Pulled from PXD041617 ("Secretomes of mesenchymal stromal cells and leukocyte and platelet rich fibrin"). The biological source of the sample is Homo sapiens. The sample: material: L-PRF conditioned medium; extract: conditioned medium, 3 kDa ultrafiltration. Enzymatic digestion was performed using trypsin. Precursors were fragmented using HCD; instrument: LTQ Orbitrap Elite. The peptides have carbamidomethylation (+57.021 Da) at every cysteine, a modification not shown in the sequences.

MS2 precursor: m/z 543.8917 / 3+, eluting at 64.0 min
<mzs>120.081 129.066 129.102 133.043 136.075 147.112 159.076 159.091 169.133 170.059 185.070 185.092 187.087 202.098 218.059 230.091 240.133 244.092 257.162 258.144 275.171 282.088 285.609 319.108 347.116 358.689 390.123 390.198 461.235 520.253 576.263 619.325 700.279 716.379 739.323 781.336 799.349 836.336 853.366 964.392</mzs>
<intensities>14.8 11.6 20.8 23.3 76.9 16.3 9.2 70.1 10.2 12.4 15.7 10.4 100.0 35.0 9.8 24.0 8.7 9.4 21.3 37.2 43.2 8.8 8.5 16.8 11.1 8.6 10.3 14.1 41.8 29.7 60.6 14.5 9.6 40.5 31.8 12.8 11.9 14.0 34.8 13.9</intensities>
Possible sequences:
* (carb)-WCGTTQNYDADQK	fair
Observed mass: 1628.653 Da
Identified fragments:
y1-H2O	129.10
C(cam) immonium	133.04
Y immonium	136.08
y1	147.11
int. GT	159.08
W immonium	159.09
y3-NH3^2	187.09
a1	202.10
int. CG	218.06
b1	230.09
int. DQ	244.09
y2-H2O	257.16
y2-NH3	258.14
y2	275.17
int. CGT	319.11
b2	390.12
y3	390.20
y4	461.24
y5	576.26
y6	739.32
y7-NH3	836.34
y7	853.37
y8-NH3	964.39